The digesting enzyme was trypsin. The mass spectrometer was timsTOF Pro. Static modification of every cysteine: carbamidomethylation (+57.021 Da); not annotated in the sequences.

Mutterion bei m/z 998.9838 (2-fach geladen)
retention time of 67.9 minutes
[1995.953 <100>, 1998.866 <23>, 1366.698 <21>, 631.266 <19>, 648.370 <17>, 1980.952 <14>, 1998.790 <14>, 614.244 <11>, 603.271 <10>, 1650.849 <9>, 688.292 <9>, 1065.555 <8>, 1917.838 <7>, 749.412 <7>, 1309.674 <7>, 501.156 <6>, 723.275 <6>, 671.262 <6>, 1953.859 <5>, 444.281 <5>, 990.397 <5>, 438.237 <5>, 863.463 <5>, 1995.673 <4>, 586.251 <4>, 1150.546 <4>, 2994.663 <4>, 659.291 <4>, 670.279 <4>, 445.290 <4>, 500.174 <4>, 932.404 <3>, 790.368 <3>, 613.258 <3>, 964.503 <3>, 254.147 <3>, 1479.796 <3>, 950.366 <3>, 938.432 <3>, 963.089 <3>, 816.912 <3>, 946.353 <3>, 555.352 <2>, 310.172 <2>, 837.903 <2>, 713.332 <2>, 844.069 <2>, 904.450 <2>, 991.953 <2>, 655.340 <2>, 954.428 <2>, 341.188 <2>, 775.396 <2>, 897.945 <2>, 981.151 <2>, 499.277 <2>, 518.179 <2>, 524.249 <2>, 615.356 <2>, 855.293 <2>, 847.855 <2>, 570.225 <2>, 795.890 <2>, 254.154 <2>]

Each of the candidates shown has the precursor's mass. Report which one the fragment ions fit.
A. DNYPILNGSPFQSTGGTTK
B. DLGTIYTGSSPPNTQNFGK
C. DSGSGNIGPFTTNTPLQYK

Choice C, DSGSGNIGPFTTNTPLQYK. Matched b and y ions per candidate: 1 for A, 0 for B and 17 for C.

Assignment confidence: 99%
Fragment ions:
| m/z | ion |
|---|---|
| 310.17 | y2 |
| 438.24 | y3 |
| 500.17 | b6-H2O |
| 501.16 | b6-NH3 |
| 518.18 | b6 |
| 603.27 | a7 |
| 613.26 | b7-H2O |
| 614.24 | b7-NH3 |
| 631.27 | b7 |
| 648.37 | y5 |
| 655.34 | y11++ |
| 670.28 | b8-H2O |
| 671.26 | b8-NH3 |
| 688.29 | b8 |
| 749.41 | y6 |
| 816.91 | y15-H2O++ |
| 863.46 | y7 |
| 897.95 | y17++ |
| 932.40 | b10 |
| 964.50 | y8 |
| 1065.56 | y9 |
| 1309.67 | y11 |
| 1366.70 | y12 |
| 1479.80 | y13 |
| 1650.85 | y15 |